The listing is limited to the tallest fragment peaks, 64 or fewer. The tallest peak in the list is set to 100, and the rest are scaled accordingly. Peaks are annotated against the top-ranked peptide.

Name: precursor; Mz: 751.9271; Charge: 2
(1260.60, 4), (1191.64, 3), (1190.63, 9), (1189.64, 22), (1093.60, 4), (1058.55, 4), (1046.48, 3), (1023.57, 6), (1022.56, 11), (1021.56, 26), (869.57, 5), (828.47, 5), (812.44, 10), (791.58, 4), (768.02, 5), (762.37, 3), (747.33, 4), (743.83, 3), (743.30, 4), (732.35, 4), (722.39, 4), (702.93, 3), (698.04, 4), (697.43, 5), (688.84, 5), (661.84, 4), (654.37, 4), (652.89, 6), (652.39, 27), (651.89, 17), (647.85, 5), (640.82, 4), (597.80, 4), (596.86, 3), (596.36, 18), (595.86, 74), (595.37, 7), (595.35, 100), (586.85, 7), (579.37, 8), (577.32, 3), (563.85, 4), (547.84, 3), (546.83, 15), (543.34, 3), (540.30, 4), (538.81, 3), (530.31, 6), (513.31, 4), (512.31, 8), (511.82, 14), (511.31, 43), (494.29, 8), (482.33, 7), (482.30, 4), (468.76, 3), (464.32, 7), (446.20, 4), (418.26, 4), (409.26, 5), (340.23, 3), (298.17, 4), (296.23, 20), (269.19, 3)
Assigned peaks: y2 at 269.19; y5 at 595.35; y9++ at 511.31; y10++ at 546.83; y11 at 1189.64; y12++ at 651.89; b6 at 579.37; y5-H2O at 577.32; b3-H2O at 296.23; y9 or b10 at 1021.56; y11 13C at 1190.63
Potential peptides:
* VTLPAPLDTINVHL | 0.99
Modifications: none
Molecular formula: C69H115N17O20
Monoisotopic mass: 1501.8504 Da
Error: -7.2 ppm
Bond coverage: 7 of 13
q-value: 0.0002
Source protein: Lysosomal alpha-glucosidase (GAA, P10253)
Position in protein: 805-818
Neutral mass: 1501.840 Da

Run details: The sample is from Homo sapiens. Experimental condition: material: neural retina; clinical group: healthy (no visual impairment). The digestion used chymotrypsin. What were the spectra measured on? timsTOF Pro 2. MS2 resolution: low (0.5 m/z tolerance).